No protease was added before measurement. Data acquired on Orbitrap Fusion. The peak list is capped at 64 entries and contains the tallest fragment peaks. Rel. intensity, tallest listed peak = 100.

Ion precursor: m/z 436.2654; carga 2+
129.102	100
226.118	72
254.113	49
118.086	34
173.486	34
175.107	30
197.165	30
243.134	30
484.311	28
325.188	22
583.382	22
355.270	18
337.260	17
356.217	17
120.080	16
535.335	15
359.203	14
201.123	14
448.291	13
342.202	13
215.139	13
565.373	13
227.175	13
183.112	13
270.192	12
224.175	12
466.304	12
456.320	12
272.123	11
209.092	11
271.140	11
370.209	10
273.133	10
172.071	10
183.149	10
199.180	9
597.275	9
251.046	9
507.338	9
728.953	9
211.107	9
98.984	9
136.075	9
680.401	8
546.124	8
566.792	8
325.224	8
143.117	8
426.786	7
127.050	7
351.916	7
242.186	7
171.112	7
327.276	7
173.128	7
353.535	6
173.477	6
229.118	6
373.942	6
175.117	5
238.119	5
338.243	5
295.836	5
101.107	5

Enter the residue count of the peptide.
The peptide is 8 residues long.

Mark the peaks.
y1 118.086
y2 175.107
b2 242.186
b3 355.270
b4 484.311
b5 583.382
y3-H2O 271.140
y3-NH3 272.123
y4-H2O 370.209
b2-H2O 224.175
b3-H2O 337.260
b3-NH3 338.243
b4-H2O 466.304
b5-H2O 565.373
b6-NH3 680.401
a1 101.107
a3 327.276
a4 456.320
internal LEV 342.202
internal LLE 356.217

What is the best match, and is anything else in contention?
1. KLLEVNGV 0.99